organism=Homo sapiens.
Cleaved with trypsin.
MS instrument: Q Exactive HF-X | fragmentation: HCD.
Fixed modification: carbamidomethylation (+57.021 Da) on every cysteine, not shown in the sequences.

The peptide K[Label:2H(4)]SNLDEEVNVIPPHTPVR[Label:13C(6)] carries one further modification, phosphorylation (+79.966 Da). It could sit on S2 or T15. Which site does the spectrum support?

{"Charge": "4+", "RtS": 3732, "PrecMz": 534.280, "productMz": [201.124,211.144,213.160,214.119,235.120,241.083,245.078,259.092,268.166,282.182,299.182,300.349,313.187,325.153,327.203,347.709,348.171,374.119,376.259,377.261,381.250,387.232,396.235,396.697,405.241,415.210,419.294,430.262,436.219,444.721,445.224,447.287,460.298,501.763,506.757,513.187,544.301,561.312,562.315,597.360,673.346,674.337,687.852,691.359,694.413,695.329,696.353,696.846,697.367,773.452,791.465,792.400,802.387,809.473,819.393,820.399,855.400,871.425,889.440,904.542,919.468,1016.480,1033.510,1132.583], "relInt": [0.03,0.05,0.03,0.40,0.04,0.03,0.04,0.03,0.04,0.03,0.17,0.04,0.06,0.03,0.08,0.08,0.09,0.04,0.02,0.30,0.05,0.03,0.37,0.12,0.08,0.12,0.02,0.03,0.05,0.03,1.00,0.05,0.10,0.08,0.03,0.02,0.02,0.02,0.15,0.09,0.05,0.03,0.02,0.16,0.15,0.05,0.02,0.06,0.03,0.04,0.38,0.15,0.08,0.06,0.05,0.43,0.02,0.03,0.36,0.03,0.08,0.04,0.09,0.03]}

The assignment to T15 agrees with y7++ at 445.224, b6 at 691.359 and y7 at 889.440, while the assignment to S2 does not. The residue carrying it is T15: K[Label:2H(4)]SNLDEEVNVIPPHT[Phospho]PVR[Label:13C(6)].

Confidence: 0.99
Annotated peaks: y7++ 445.224; b7 820.399; internal-VN 214.119; y7-H3PO4 791.465; y7-H3PO4++ 396.235; y7 889.440; y3 377.261; y5-H3PO4++ 299.182; b6 691.359; b5 562.315; a7 792.400; y6-H3PO4 694.413; y6++ 396.697; y4-H3PO4 460.298; y5-H3PO4 597.360; y5++ 348.171; b9 1033.510; internal-NVI 327.203; y8++ 501.763; y6-H3PO4++ 347.709; b7-H2O 802.387; b8 919.468; internal-VNV 313.187; internal-IP 211.144; b4 447.287; b6-H2O 673.346; y7-H2O++ 436.219; y5 695.329; internal-PH 235.120; b9-NH3 1016.480; internal-DE 245.078; internal-DEE 374.119; y8-H3PO4 904.542; internal-EE 259.092; internal-EE-H2O 241.083; b6-NH3 674.337; b4-NH3 430.262; y7-H2O 871.425; internal-VI 213.160; b10 1132.583; internal-PPHT[Phospho] 513.187; a4 419.294; b5-H2O 544.301